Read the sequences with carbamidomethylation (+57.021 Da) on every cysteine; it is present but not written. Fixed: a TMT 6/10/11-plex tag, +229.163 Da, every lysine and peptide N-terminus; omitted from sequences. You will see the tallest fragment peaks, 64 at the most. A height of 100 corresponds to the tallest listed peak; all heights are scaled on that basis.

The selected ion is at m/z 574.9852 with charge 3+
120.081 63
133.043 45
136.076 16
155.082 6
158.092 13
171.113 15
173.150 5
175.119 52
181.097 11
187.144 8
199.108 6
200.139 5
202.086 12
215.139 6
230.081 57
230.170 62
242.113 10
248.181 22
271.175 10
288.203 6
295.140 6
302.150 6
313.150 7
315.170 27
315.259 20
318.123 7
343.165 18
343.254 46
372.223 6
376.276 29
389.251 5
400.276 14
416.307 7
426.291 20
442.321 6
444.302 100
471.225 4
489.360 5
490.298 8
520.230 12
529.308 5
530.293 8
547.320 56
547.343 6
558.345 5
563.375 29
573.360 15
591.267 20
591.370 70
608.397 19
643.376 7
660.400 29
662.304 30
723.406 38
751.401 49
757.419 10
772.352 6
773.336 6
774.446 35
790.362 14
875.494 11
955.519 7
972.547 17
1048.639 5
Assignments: y(1) +R (175.119) | y(2) +I (288.203) | y(3) +T (389.251) | y(4) +T (490.298) | y(5) +G (547.320) | y(6) +L (660.400) | y(7) +N (774.446) | y(8) +T (875.494) | y(9) +P (972.547) | b(1) +L (343.254) | b(2) +T (444.302) | b(3) +F (591.370) | b(4) +C (751.401) | y(1)-NH3 (158.092) | y(2)-NH3 (271.175) | y(3)-NH3 (372.223) | y(5)-H2O (529.308) | y(5)-NH3 (530.293) | y(6)-NH3 (643.376) | y(7)-NH3 (757.419) | y(9)-NH3 (955.519) | b(2)-H2O (426.291) | b(3)-H2O (573.360) | a(1) (315.259) | a(2) (416.307) | a(3) (563.375) | a(4) (723.406) | int. LG (171.113) | int. PT-H2O (181.097) | int. TI-CO (187.144) | int. PT (199.108) | int. TI (215.139) | int. PTN-H2O (295.140) | int. PTN (313.150) | F immonium (120.081) | C(cam) immonium (133.043) | cleaved tag (230.170)
Proposed sequence: LTFCPTNLGTTIR - almost certain, 99%
Molecular formula: C73[13C]4H128N19[15N]O22S; Matched intensity: 71%; Cleavages seen: 12 of 12; Observed mass: 1721.934 Da; Cleavage: one end was not made by the enzyme

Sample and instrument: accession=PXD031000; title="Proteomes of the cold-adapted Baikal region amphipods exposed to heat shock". Recorded for this sample: organism: Eulimnogammarus verrucosus; material: whole body; mixed conditions: heat shock (24.6 °C, 24 h), control 6 °C before and after exposition, pooled reference. The peptides come from proteins digested with trypsin. Instrument for these spectra: Q Exactive. Fragment peaks have been charge-reduced to 1+ wherever their charge could be determined.